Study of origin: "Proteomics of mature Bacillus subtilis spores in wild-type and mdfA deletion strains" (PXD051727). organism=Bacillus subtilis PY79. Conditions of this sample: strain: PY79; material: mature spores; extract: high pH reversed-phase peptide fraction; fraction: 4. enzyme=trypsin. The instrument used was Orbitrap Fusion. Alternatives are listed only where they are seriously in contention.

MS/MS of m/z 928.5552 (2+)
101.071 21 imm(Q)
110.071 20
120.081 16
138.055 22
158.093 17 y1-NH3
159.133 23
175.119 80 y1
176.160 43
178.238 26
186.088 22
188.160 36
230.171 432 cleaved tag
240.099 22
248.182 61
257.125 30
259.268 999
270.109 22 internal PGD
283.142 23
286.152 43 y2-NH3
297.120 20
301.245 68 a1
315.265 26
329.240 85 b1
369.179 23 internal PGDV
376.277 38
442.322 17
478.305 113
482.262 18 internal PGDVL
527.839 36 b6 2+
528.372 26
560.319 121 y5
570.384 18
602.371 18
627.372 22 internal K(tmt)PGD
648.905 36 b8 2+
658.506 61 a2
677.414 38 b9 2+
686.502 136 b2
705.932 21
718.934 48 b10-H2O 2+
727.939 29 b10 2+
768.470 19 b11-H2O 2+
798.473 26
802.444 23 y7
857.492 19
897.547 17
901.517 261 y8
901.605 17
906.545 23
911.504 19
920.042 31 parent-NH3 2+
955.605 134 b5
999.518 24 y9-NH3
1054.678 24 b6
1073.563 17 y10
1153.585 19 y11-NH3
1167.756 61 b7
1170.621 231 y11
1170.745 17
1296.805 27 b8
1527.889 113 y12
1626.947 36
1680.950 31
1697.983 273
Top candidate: (tmt)-VK(tmt)PGDVLEGTVQR (99%)
Mods: a TMT 6/10/11-plex tag on the N-terminus and a TMT 6/10/11-plex tag on K2; Molecular formula: C76[13C]8H144N20[15N]2O24; Mass error: +1.4 ppm; Share of listed intensity explained: 52%; Bonds covered: 10 of 12; Protein's organism: Bacillus subtilis; Measured neutral mass: 1855.096 Da